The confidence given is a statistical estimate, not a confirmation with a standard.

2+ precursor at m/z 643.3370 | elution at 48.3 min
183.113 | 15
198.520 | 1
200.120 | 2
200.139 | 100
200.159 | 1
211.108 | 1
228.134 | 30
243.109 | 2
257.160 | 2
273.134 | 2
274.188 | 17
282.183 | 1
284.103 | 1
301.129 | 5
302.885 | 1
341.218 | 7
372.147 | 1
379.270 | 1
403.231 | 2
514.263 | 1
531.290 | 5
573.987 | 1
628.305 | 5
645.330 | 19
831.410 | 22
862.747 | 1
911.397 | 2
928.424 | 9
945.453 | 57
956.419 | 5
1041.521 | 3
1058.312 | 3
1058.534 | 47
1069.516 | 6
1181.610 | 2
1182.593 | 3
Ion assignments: 274.19 y2 +VR, 403.23 y3 +E, 531.29 y4 +Q, 645.33 y5 +N, 831.41 y6 +W, 945.45 y7 +N, 1058.53 y8 +I, 228.13 b2 +NI, 341.22 b3 +I, 257.16 y2-17, 514.26 y4-17, 628.31 y5-17, 928.42 y7-17, 1041.52 y8-17, 211.11 b2-17, 200.14 a2, 243.11 internal NQ, 273.13 internal NW-28, 301.13 internal NW
Interpretation: NIINWNQEVR (99%)
PTMs: none
Cleavages seen: 7 of 9
Order not fixed by the main ion series: N1-I2, V9-R10

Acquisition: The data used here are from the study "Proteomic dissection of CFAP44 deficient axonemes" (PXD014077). The sample analysed here came from Leishmania mexicana MHOM/GT/2001/U1103. The sample: strain: MHOM/GT/2001/U1103 Cas9 T7; material: flagellar skeletons (axonemes) of promastigotes; genotype: parental (Cas9 T7); extract: detergent- and salt-insoluble flagellar skeleton fraction. enzyme=trypsin. MS instrument: Q Exactive | fragmentation: HCD.